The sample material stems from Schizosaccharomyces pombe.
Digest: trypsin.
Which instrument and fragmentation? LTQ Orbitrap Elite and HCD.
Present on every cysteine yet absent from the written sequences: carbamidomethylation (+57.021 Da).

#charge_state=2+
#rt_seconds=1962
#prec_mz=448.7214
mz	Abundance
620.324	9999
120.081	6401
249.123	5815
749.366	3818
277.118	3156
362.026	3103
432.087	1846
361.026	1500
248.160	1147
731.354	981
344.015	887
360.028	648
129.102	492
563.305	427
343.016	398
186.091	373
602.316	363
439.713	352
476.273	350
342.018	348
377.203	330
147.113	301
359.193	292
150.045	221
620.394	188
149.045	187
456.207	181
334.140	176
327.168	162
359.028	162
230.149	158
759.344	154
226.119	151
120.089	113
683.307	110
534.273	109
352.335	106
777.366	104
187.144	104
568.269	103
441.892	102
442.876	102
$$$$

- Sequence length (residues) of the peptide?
  The peptide has 8 residues.

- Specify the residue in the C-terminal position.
  Residue: lysine (K).

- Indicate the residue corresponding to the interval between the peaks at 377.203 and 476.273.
  The observed gap, 99.070, agrees with the residue mass of valine (V), 99.068.

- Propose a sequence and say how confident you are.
  FEGSVETK, probability 99%

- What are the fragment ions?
  - immonium F, 120.08
- y_1-H2O, 129.10
- y_1, 147.11
- y_2-H2O, 230.15
- y_2, 248.16
- a_2, 249.12
- b_2, 277.12
- b_3, 334.14
- y_3-H2O, 359.19
- y_3, 377.20
- p-H2O++, 439.71
- y_4, 476.27
- y_5, 563.31
- y_6-H2O, 602.32
- y_6, 620.32
- y_7-H2O, 731.35
- y_7, 749.37

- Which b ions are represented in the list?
  b2 and b3.